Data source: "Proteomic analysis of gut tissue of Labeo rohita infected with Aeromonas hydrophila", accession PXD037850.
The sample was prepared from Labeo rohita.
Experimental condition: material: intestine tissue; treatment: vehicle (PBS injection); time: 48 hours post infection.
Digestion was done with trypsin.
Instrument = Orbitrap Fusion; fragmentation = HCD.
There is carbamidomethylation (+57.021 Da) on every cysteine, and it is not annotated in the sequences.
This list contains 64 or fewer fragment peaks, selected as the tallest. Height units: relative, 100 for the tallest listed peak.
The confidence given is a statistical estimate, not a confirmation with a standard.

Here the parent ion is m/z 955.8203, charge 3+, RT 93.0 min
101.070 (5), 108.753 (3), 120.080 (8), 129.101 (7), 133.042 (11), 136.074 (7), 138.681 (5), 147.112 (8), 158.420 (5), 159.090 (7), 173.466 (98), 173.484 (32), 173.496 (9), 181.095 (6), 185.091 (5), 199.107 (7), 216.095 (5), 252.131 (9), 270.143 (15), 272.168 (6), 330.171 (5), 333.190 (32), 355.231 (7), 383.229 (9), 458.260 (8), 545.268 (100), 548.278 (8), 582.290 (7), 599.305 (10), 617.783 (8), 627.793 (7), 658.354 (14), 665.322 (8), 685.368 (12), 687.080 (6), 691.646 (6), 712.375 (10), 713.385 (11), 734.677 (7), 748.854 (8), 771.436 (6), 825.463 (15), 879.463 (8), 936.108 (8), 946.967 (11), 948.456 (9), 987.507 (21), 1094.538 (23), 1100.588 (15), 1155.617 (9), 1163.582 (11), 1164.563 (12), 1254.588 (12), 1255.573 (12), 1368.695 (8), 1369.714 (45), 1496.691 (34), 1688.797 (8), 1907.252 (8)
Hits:
  ASQIGAHTLSGACLEPTALSELIPDWK (confidence 0.90)
Modifications: only the fixed ones
Error: +0.4 ppm
Explained intensity: 53%
Bond coverage: 12 of 26
Protein match: Electron transfer flavoprotein-ubiquinone oxidoreductase (ROHU_029510, A0A498LWE7)
Protein positions: 186-212
Protein's organism: Labeo rohita
Precursor neutral mass: 2864.439 Da
Stretches of unproven order: A1-H7, T8-L9, S10-A12, L14-E15, P16-A18, S20-E21, P24-D25
Peaks accounted for: 147.11 = y1; 333.19 = y2; 545.27 = y4; 658.35 = y5; 771.44 = y6; 987.51 = y8; 1100.59 = y9; 1369.71 = y12; 685.37 = y12 2+; 665.32 = b7; 879.46 = b9; 1094.54 = b12; 1254.59 = b13; 627.79 = b13 2+; 1496.69 = b15; 748.85 = b15 2+; 129.10 = y1-H2O; 216.10 = y3-NH3 2+; 181.10 = internal PT-H2O; 199.11 = internal PT; 252.13 = internal PTA-H2O; 270.14 = internal PTA; 383.23 = internal PTAL; 101.07 = imm. Q; 133.04 = imm. C(cam); 159.09 = imm. W